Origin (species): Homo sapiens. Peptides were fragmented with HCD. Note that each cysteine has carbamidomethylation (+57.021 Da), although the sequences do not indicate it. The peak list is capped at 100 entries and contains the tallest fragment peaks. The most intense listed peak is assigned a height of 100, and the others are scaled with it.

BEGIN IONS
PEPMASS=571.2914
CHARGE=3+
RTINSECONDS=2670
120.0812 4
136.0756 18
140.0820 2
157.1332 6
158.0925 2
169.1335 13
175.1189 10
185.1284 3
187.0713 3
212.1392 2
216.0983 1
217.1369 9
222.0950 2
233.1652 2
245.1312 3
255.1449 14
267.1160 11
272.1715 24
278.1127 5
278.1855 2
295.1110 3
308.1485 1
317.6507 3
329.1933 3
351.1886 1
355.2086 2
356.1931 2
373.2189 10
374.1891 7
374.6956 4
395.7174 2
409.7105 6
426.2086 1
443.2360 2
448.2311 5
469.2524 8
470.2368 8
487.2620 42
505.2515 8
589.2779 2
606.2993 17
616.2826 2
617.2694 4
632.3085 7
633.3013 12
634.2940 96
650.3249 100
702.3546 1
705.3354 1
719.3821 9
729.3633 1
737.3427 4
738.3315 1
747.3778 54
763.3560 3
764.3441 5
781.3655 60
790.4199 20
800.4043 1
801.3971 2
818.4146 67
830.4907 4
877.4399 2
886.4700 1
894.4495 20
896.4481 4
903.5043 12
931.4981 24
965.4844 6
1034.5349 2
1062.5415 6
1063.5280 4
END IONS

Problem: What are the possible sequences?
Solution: RGSFGELALMYNTPR (confidence 0.99)

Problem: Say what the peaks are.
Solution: immonium F 120.08 | immonium Y 136.08 | LA-CO internal 157.13 | y1-NH3 158.09 | y1 175.12 | LA internal 185.13 | GE internal 187.07 | NT internal 216.10 | LM-CO internal 217.14 | LM internal 245.13 | y2-NH3 255.14 | MY-CO internal 267.12 | y2 272.17 | YN internal 278.11 | MY internal 295.11 | b6(2+) 317.65 | y3-H2O 355.21 | y3-NH3 356.19 | y3 373.22 | b7(2+) 374.19 | b8(2+) 409.71 | b4 448.23 | y4-H2O 469.25 | y4-NH3 470.24 | y4 487.26 | b5 505.25 | a6 606.30 | b6-H2O 616.28 | b6-NH3 617.27 | y5-H2O 632.31 | y5-NH3 633.30 | b6 634.29 | y5 650.32 | a7 719.38 | b7-H2O 729.36 | b7 747.38 | y6-H2O 763.36 | y6-NH3 764.34 | y6 781.37 | a8 790.42 | b8-H2O 800.40 | b8 818.41 | y7 894.45 | a9 903.50 | b9 931.50 | y8 965.48 | b10 1062.54